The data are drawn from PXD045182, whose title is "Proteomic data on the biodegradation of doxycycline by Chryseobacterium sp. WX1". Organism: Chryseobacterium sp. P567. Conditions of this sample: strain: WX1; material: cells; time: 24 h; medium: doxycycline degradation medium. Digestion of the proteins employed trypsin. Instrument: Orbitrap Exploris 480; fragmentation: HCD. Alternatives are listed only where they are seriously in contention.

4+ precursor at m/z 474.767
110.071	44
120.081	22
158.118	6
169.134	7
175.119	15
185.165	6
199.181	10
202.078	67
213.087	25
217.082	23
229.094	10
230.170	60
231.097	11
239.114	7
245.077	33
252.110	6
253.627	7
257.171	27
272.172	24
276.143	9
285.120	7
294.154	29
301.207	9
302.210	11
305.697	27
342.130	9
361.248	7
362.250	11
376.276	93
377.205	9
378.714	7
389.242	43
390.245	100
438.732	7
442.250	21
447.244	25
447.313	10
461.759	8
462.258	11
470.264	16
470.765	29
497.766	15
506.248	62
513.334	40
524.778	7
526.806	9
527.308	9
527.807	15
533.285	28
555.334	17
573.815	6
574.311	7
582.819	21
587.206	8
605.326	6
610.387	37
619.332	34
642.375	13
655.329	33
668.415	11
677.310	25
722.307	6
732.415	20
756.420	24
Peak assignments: y1 +K[TMT6plex] (376.276), y2 +H (513.334), y2++ (257.171), y3 +E (642.375), y4 +N (756.420), y4++ (378.714), y5++ +H (447.244), y6++ +T (497.766), y7++ +A (533.285), y8++ +V (582.819), b1 +[TMT6plex]-M[Oxidation] (377.205), b2 +E (506.248), b3 +L (619.332), b4 +L (732.415), y5-NH3++ (438.732), y8-H2O++ (573.815), y8-NH3++ (574.311), b2-CH4SO (442.250), b3-CH4SO (555.334), b4-CH4SO (668.415), precursor-H2O++++ (470.264), immonium H (110.071), cleaved tag (230.170)
What it could be: {"[TMT6plex]-M[Oxidation]ELLVATHNEHK[TMT6plex]": 0.99}
Molecular formula: C77[13C]8H140N20[15N]2O24S | Intensity explained: 45% | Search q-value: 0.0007 | Residues whose order the peaks leave open: none